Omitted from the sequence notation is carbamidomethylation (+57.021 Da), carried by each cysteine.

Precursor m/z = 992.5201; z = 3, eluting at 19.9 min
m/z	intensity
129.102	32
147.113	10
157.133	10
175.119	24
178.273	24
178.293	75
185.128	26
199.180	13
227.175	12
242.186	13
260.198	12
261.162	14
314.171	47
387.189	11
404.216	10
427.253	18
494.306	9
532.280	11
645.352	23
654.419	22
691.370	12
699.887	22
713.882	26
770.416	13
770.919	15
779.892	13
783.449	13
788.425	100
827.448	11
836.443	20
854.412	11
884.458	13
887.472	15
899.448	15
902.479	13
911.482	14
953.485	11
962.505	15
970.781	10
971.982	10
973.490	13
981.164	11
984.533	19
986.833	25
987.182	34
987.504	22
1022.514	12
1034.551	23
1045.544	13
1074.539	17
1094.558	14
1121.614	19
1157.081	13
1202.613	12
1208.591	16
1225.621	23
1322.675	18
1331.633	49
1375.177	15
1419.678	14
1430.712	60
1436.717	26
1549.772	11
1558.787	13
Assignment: LLGELHNLRDQHLNNSSFVPSTSLQR
P(correct): 99%
PTMs: none
Mass error: +0.4 ppm
Explained intensity: 39%
Bonds covered: 13 of 25
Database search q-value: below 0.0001
From protein: Pericentriolar material 1 protein (Pcm1, Q9R0L6)
Protein positions: 413-438
Species: Mus musculus
Labelled peaks: 175.119 [y1], 199.180 [a2], 227.175 [b2], 645.352 [b11^2], 691.370 [y6], 713.882 [b12^2], 770.416 [b13^2], 770.919 [b13^2 iso1], 788.425 [y7], 827.448 [b14^2], 884.458 [b15^2], 899.448 [y16-NH3^2], 962.505 [b17-H2O^2], 986.833 [parent-NH3^3], 1034.551 [y9], 1094.558 [b19^2], 1121.614 [y10], 1157.081 [y20^2], 1225.621 [y21^2], 1322.675 [y12], 1375.177 [y24^2], 1419.678 [y13-NH3], 1436.717 [y13], 1549.772 [y14]

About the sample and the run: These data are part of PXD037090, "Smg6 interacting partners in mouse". The sample derives from Mus musculus. Experimental condition: material: chromatoid body from testis; genotype: control (Smg6 floxed, Ngn3-Cre negative); extract: DDX4 immunoprecipitation (chromatoid body isolation). Cleaved with trypsin. Peptides were fragmented with HCD and the spectra were recorded on LTQ Orbitrap Elite.